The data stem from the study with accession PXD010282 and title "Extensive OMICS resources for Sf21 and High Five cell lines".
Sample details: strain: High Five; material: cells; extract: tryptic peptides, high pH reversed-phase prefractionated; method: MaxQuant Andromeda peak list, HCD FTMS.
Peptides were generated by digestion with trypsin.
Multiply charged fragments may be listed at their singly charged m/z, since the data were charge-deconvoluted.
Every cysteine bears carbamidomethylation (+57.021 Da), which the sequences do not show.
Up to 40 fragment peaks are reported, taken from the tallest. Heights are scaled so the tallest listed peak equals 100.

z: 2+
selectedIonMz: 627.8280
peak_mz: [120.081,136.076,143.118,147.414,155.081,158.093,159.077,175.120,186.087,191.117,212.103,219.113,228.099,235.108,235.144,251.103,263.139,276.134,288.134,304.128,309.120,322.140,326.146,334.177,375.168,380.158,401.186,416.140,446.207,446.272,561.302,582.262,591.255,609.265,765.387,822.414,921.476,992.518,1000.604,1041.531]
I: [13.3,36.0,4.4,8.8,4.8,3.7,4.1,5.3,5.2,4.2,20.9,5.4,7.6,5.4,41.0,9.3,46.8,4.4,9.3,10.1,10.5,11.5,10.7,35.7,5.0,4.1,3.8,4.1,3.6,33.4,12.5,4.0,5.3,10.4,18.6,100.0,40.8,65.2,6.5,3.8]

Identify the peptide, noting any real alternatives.
  VYAVGGFN[Deamidated]GTLR [99%]

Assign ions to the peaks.
ion	m/z
y1	175.120
y4	446.272
y5	561.302
y7	765.387
y8	822.414
y9	921.476
y10	992.518
b2	263.139
b3	334.177
y1-NH3	158.093
a2	235.144
internal GT	159.077
internal YA	235.108
imm. F	120.081
imm. Y	136.076

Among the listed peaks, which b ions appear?
b2 and b3.